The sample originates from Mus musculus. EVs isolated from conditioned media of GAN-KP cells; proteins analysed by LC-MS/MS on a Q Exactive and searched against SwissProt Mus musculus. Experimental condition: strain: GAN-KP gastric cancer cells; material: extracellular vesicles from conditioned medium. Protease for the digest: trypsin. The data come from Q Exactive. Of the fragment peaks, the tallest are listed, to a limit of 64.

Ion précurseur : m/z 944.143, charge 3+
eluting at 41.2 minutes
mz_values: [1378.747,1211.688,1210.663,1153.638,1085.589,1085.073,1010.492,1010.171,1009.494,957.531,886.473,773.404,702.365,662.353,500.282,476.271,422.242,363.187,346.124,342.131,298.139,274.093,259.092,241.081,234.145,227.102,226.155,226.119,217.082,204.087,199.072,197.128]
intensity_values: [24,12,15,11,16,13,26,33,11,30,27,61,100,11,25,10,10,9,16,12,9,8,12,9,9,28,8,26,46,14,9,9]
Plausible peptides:
1. SEEETSPLVTHQNPAGPVAIAPELESK [very likely]
Modifications: none
Monoisotopic mass: 2829.4032 Da
Matched intensity: 71%
Bonds covered: 12 of 26
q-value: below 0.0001
Protein match: Neutral amino acid transporter A (Slc1a4, O35874)
Residues: 502-528
Peak identities: 234.15 (y2 +SK) | 363.19 (y3 +E) | 476.27 (y4 +L) | 702.37 (y6 +PE) | 773.40 (y7 +A) | 886.47 (y8 +I) | 957.53 (y9 +A) | 1153.64 (y11 +PV) | 1210.66 (y12 +G) | 1378.75 (y14 +PA) | 217.08 (b2 +SE) | 346.12 (b3 +E) | 199.07 (b2-H2O) | 197.13 (int. PV) | 226.12 (int. PAG) | 227.10 (int. PE) | 241.08 (int. EE-H2O) | 259.09 (int. EE) | 298.14 (int. APE) | 422.24 (int. PAGPV)